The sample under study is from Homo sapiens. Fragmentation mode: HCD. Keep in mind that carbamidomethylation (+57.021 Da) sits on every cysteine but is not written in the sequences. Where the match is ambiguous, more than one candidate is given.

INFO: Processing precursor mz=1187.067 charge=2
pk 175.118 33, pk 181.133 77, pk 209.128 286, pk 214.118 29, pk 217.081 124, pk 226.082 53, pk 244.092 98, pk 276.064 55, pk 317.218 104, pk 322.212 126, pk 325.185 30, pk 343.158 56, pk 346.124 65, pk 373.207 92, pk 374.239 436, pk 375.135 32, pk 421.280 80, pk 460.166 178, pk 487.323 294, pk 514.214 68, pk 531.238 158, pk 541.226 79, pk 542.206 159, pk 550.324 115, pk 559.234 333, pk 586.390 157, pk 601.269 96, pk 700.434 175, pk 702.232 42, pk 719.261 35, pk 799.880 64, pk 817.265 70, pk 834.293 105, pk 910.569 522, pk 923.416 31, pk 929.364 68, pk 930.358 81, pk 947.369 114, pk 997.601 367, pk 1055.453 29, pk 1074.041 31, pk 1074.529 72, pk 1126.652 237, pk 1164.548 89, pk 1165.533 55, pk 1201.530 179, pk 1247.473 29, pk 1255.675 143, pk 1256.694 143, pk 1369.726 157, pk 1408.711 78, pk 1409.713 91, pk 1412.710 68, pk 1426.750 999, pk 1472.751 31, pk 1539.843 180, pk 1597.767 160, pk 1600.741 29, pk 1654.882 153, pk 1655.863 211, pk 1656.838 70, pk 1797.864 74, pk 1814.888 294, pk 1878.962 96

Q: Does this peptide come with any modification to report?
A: No, none.

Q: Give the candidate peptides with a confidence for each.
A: SEENVCDIGNEESPLNVLGGLK
Probability correct: 99%

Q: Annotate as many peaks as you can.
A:
y3	317.22
y4	374.24
y5	487.32
y6	586.39
y7	700.43
y9	910.57
y10	997.60
y11	1126.65
y12	1255.68
y13	1369.73
y14	1426.75
y15	1539.84
y17	1814.89
b2	217.08
b3	346.12
b4	460.17
b5	559.23
b6	719.26
b7	834.29
b8	947.37
b11	1247.47
y14-NH3	1409.71
y17-NH3	1797.86
b5-H2O	541.23
b5-NH3	542.21
b6-NH3	702.23
b7-NH3	817.27
b8-H2O	929.36
a5	531.24
int NV	214.12
int EN-H2O	226.08
int EN	244.09
int CD	276.06
int PLN	325.19
int ENV	343.16
int VCD	375.14

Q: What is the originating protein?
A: Biorientation of chromosomes in cell division protein 1-like 1 (BOD1L1, Q8NFC6), residues 2644 to 2665.

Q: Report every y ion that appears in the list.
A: y3, y4, y5, y6, y7, y9, y10, y11, y12, y13, y14, y15 and y17.

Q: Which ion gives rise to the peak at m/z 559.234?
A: The annotation at m/z 559.234 is b5, which stands for the first 5 residues (SEENV), charge 1+.

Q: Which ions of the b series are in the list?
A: b2, b3, b4, b5, b6, b7, b8 and b11.